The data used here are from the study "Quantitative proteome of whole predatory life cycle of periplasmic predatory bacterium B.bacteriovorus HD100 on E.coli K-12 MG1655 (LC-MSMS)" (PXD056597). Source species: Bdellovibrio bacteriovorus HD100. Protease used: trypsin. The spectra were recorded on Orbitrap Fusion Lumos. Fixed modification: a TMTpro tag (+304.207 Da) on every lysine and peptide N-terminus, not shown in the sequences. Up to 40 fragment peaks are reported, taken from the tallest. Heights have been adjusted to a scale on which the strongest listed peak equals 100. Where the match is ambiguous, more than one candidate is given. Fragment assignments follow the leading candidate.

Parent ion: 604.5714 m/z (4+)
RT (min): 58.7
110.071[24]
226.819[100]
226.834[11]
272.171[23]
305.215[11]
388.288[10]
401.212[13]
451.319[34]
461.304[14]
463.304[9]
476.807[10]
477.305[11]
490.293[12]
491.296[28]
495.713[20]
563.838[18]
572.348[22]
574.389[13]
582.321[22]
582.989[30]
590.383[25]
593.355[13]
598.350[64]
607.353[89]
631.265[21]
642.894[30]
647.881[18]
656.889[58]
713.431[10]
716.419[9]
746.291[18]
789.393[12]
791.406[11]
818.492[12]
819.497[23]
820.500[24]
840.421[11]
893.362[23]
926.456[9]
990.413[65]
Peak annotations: 272.171 is y2 +PR, 401.212 is y3 +E, 631.265 is y5 +DD, 746.291 is y6 +D, 893.362 is y7 +F, 990.413 is y8 +P, 495.713 is y8^2+, 476.807 is b3^2+ +KSQ, 563.838 is b5^2+ +SS, 607.353 is b6^2+ +S, 656.889 is b7^2+ +V, 713.431 is b8^2+ +I, 598.350 is b6-18^2+, 647.881 is b7-18^2+, 305.215 is cleaved tag, 477.305 is b3^2+ 13C
Peptide: KSQSSSVIPFDDDEPR, probability 0.99
Explained intensity: 48% | Bond coverage: 10 of 15 | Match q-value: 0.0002 | Residues the ladder does not order: K1-Q3, P15-R16